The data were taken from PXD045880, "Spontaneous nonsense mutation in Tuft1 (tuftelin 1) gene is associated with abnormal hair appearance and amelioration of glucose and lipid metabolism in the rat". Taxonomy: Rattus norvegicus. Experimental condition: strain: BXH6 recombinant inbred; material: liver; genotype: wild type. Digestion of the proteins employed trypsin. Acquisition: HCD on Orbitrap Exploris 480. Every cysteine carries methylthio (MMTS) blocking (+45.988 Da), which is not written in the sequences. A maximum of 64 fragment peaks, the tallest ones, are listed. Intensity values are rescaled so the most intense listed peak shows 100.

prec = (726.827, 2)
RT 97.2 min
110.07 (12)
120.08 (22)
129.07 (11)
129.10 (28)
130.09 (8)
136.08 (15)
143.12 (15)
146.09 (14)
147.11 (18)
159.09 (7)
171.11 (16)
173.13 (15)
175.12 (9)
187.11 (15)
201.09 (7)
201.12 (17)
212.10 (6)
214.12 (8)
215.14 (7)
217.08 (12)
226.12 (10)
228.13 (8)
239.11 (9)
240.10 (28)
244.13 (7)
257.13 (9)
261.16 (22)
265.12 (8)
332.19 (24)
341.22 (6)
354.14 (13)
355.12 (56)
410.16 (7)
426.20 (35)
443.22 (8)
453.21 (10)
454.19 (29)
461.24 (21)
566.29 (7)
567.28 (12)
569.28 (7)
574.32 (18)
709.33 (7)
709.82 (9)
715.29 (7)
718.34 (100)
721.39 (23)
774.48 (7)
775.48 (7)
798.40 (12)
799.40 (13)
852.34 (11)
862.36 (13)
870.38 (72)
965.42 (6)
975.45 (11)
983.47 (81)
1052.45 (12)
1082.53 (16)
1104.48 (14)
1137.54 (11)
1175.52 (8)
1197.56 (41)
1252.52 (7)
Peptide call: SLAESIDDALNCR
Assignment confidence: 90%
Formula: C57H97N17O23S2
Intensity explained: 7%
Source protein: IQ motif and SEC7 domain-containing protein 1 (Iqsec1, A0A0G2JUG7)
Observed mass: 1451.639 Da
Annotated peaks: y1 at 175.12, y7 at 852.34, y8 at 965.42, y9 at 1052.45, y11 at 1252.52, b2 at 201.12, a2 at 173.13